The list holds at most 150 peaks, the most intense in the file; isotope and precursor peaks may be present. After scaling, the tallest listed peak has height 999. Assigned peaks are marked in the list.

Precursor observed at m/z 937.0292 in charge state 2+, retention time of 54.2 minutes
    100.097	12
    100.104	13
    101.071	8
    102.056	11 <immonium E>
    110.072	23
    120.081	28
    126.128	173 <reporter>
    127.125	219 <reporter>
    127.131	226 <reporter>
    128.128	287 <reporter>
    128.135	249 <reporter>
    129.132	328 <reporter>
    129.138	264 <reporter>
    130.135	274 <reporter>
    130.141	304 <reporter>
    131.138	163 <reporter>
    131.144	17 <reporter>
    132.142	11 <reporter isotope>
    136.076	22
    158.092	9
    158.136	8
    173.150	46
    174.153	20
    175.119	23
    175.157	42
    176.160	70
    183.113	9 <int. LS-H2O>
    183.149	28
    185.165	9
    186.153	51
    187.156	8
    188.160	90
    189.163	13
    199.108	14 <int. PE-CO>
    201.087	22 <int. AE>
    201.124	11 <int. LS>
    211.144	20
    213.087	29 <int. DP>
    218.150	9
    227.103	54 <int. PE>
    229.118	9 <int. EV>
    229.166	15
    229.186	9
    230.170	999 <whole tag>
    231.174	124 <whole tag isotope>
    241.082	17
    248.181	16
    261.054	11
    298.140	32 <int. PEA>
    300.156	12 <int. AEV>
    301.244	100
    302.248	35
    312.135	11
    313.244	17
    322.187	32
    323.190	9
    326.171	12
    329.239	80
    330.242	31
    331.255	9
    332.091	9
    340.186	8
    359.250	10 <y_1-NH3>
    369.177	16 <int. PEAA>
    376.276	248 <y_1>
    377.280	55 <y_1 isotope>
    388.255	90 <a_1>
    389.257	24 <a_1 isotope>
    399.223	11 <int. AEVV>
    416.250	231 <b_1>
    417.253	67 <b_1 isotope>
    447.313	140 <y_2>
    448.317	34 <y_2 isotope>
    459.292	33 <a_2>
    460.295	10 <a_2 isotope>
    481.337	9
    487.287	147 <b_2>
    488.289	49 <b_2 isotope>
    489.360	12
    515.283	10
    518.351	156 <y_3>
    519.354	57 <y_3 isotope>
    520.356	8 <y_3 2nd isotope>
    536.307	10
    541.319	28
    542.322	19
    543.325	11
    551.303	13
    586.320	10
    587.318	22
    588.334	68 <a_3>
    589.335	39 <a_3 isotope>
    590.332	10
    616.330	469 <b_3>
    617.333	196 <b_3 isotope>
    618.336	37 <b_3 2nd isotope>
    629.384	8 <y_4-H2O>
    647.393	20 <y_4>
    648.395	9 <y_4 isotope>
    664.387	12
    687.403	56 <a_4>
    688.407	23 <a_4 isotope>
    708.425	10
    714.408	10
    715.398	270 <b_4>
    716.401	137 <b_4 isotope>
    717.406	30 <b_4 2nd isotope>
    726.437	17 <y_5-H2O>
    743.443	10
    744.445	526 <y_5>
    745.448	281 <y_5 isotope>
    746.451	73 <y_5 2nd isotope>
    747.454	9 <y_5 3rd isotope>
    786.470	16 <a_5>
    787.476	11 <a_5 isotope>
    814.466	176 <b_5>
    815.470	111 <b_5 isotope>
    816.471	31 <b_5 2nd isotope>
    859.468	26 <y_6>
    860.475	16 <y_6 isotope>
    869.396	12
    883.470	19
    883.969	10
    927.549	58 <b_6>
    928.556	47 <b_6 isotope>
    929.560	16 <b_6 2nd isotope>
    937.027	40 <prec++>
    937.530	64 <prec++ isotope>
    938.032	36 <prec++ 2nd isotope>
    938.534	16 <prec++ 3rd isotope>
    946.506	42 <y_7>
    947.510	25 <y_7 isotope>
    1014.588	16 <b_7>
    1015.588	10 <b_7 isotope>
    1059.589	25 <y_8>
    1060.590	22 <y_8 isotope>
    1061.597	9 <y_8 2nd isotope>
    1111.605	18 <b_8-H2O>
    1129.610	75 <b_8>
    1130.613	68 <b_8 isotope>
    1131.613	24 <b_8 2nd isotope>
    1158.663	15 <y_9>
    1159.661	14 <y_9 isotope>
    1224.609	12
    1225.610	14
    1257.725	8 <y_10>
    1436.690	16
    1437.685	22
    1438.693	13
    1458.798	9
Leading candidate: [+229.1629]-WAEVVLSDPEAAK[+229.1629] [99%]
Monoisotopic mass: 1872.0399 Da | Mass error: +2.1 ppm | Explained intensity: 87% | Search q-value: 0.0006 | Neutral mass: 1872.044 Da

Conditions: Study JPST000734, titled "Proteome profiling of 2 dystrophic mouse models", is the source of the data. Organism of origin: Mus musculus. Recorded for this sample: strain: C57BL/6 background; material: tibialis anterior muscle; health: mixed: healthy and Duchenne muscular dystrophy models; time: 16 weeks of age; multiplexed genotypes: wild type, mdx, mdx52 (3 mice each); fraction: IEF fraction 24. The protein sample was treated with trypsin for digestion. For these measurements the instrument was Q Exactive and fragmentation was done by HCD.